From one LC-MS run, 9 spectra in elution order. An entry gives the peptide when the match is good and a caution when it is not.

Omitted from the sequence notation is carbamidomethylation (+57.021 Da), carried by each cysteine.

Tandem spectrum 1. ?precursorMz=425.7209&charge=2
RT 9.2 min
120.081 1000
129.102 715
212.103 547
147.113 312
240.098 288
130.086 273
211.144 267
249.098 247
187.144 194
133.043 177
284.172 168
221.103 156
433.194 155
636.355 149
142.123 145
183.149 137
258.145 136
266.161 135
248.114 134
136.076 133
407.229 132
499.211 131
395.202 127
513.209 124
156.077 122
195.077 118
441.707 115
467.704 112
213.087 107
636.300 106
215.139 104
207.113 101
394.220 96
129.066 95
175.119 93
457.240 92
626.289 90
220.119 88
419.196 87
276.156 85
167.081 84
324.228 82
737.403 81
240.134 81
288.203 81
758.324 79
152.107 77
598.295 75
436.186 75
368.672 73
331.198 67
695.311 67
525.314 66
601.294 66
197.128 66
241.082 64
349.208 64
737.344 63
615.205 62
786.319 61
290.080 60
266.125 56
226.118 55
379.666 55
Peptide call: LTSLCEK 0.80; alternatively LTSICEK 0.15
Measured neutral mass: 849.427 Da
Annotated peaks, taking the likeliest candidate: 129.102 [y1-H2O], 130.086 [y1-NH3], 133.043 [immonium C(cam)], 147.113 [y1], 187.144 [a2], 197.128 [b2-H2O], 215.139 [b2], 258.145 [y2-H2O], 276.156 [y2], 436.186 [y3], 636.300 [y5], 737.344 [y6]

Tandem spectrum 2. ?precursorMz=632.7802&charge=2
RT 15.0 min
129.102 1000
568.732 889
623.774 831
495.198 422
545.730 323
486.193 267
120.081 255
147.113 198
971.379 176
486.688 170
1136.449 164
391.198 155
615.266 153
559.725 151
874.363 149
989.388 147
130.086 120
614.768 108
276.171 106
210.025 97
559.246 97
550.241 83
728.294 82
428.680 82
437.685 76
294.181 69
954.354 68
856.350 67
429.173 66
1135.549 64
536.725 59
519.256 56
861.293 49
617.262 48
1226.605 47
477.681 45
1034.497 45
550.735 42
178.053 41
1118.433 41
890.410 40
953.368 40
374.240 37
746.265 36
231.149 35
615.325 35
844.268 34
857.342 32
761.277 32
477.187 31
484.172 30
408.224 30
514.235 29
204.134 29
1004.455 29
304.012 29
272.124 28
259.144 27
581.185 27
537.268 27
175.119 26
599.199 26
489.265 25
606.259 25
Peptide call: no confident match
Measured neutral mass: 1263.546 Da

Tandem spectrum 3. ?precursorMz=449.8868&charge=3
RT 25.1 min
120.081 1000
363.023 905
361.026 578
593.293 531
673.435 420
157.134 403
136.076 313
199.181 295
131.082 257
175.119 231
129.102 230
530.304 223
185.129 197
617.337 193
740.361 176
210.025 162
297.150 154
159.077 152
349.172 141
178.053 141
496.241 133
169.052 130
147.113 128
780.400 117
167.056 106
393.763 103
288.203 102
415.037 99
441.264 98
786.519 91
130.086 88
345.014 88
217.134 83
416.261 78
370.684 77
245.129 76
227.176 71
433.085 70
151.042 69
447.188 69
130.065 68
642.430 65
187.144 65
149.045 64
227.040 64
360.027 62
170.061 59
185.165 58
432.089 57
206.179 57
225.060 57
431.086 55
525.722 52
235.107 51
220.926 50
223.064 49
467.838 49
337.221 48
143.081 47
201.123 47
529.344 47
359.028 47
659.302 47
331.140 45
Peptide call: ALLDFEDKD[Dehydrated]GDK 0.10; alternatively ALLDFED[Dehydrated]KDGDK 0.10; alternatively ALLDFEDKDGD[Dehydrated]K 0.10
Measured neutral mass: 1346.639 Da
Annotated peaks, taking the likeliest candidate: 120.081 [immonium F], 129.102 [y1-H2O], 130.086 [y1-NH3], 147.113 [y1], 157.134 [a2], 185.129 [b2], 525.722 [y9 2+], 659.302 [y6]

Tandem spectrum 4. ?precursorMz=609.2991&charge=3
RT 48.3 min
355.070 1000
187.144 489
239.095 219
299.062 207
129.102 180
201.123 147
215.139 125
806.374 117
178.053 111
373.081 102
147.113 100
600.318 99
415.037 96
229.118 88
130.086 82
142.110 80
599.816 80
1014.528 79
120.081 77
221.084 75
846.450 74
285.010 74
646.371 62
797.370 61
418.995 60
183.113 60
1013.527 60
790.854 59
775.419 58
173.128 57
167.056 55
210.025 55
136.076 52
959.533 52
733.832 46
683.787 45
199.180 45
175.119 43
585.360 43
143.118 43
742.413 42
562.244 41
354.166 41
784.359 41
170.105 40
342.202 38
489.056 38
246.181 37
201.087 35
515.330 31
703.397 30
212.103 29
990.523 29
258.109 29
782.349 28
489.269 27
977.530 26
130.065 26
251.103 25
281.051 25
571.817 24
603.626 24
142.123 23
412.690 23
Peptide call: TITLEVEPSDTIENVK plus a potassium ion in place of a proton (+37.956 Da), site not determined 0.40
Measured neutral mass: 1824.875 Da
Annotated peaks: 129.102 [y1-H2O], 130.086 [y1-NH3], 147.113 [y1], 187.144 [a2], 215.139 [b2], 246.181 [y2], 342.202 [int LEV], 489.269 [y4], 603.626 [precursor-NH3 3+], 703.397 [y6], 797.370 [y14-H2O 2+], 806.374 [y14 2+]

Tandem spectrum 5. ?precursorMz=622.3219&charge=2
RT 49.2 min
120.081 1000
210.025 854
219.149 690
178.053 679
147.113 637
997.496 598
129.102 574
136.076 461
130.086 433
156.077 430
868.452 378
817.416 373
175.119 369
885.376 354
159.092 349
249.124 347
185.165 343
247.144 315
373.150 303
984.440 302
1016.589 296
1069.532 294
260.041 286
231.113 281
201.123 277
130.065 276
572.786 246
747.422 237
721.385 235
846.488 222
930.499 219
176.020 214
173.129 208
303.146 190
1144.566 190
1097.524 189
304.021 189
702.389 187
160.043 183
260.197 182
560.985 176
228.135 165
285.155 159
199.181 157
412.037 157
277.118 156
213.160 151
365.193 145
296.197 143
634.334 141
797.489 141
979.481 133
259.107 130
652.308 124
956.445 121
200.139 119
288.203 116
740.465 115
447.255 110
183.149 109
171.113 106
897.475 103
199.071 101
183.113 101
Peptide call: VFEFGGPEVLK and a sodium ion in place of a proton (+21.982 Da), position not fixed by the fragments 0.90
Measured neutral mass: 1242.629 Da
Annotated peaks: 120.081 [immonium F], 129.102 [y1-H2O], 130.086 [y1-NH3], 147.113 [y1], 219.149 [a2], 247.144 [b2], 260.197 [y2], 572.786 [y10 2+], 721.385 [y7], 868.452 [y8], 885.376 [b8], 956.445 [a9], 979.481 [y9-H2O], 984.440 [b9], 997.496 [y9], 1069.532 [a10], 1097.524 [b10], 1144.566 [y10]

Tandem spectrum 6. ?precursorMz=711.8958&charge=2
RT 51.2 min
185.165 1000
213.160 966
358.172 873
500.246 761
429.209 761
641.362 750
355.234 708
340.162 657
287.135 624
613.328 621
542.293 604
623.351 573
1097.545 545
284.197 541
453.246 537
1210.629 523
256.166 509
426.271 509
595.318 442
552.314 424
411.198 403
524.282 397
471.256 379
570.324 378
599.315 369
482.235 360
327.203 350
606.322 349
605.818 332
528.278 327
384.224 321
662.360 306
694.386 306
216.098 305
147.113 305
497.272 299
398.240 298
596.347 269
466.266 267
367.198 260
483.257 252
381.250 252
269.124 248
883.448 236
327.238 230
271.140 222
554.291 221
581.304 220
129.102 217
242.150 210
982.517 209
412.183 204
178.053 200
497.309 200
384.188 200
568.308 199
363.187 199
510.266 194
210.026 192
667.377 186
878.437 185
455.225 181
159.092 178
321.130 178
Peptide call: VLIDVANTVISEK plus a sodium ion in place of a proton (+21.982 Da), site not determined 0.90
Measured neutral mass: 1421.777 Da
Annotated peaks: 129.102 [y1-H2O], 147.113 [y1], 185.165 [a2], 213.160 [b2], 605.818 [y11 2+], 606.322 [y11 2+ 13C], 662.360 [y12 2+], 883.448 [y8], 982.517 [y9], 1097.545 [y10], 1210.629 [y11]

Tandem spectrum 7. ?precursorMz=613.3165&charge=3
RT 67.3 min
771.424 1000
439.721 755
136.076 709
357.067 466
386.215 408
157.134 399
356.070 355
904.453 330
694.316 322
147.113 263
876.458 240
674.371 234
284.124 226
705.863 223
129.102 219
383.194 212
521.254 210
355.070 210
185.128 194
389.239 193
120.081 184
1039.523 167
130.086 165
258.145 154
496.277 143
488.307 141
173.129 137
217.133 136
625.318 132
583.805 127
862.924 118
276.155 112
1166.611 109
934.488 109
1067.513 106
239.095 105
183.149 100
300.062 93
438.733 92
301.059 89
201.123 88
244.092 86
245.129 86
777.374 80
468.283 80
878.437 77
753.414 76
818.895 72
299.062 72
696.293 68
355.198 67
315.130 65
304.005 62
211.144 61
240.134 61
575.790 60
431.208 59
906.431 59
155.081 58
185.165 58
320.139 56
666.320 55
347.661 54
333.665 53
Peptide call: no reliable match
Measured neutral mass: 1836.928 Da

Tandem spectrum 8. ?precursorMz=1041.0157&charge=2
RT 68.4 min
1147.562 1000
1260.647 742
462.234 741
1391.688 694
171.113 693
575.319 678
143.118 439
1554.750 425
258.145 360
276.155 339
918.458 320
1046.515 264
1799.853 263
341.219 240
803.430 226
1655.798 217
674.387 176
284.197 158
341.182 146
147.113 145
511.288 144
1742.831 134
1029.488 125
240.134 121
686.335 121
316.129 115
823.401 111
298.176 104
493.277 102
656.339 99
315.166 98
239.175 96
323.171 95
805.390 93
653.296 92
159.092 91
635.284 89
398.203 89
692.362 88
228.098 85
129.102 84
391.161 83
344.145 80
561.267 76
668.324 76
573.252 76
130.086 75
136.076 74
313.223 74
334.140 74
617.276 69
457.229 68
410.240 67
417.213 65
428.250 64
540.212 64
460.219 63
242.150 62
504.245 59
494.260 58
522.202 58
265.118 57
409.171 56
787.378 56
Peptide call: AVIGST[Dehydrated]YM[Oxidation]LTQDEVLWEK 0.85; alternatively AVIGS[Dehydrated]TYM[Oxidation]LTQDEVLWEK 0.05
Monoisotopic mass: 2080.0187 Da
Share of listed intensity explained: 68%
Measured neutral mass: 2080.017 Da
Annotated peaks, taking the likeliest candidate: 129.102 [y1-H2O], 130.086 [y1-NH3], 136.076 [immonium Y], 143.118 [a2], 147.113 [y1], 159.092 [immonium W], 171.113 [b2], 228.098 [int GST[Dehydrated]], 258.145 [y2-H2O], 276.155 [y2], 284.197 [b3], 313.223 [a4], 316.129 [int WE], 334.140 [int ST[Dehydrated]Y], 341.182 [int IGST[Dehydrated]], 341.219 [b4], 344.145 [int DEV], 391.161 [int GST[Dehydrated]Y], 410.240 [b5-H2O], 428.250 [b5], 457.229 [int DEVL], 462.234 [y3], 493.277 [b6-H2O], 511.288 [b6], 575.319 [y4], 656.339 [b7-H2O], 674.387 [y5], 803.430 [y6], 918.458 [y7], 1029.488 [y8-NH3], 1046.515 [y8], 1147.562 [y9], 1260.647 [y10]

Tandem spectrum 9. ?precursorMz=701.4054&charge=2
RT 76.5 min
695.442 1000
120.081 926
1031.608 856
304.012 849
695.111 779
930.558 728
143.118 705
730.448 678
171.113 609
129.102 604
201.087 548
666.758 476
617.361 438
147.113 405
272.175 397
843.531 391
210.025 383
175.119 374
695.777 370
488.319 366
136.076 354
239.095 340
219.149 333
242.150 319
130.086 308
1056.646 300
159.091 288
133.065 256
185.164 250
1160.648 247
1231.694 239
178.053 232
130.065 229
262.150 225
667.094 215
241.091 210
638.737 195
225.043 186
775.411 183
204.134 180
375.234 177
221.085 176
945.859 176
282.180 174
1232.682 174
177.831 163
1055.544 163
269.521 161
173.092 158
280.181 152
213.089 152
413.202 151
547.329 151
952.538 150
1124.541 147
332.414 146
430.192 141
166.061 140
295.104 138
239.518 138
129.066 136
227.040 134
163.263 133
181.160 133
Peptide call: GIAETSLLELLSR 0.99
Monoisotopic mass: 1400.7875 Da
Share of listed intensity explained: 31%
Measured neutral mass: 1400.796 Da
Annotated peaks: 143.118 [a2], 171.113 [b2], 175.119 [y1], 242.150 [b3], 262.150 [y2], 375.234 [y3], 488.319 [y4], 617.361 [y5], 730.448 [y6], 843.531 [y7], 930.558 [y8], 1031.608 [y9], 1160.648 [y10], 1231.694 [y11]

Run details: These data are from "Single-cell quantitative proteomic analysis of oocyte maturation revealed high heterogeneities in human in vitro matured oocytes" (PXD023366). The sample originates from Homo sapiens. Conditions of this sample: material: oocyte (single cell); time: metaphase II; treatment: in vitro maturation. The proteins underwent trypsin digestion. Instrument and fragmentation method: Q Exactive HF, HCD.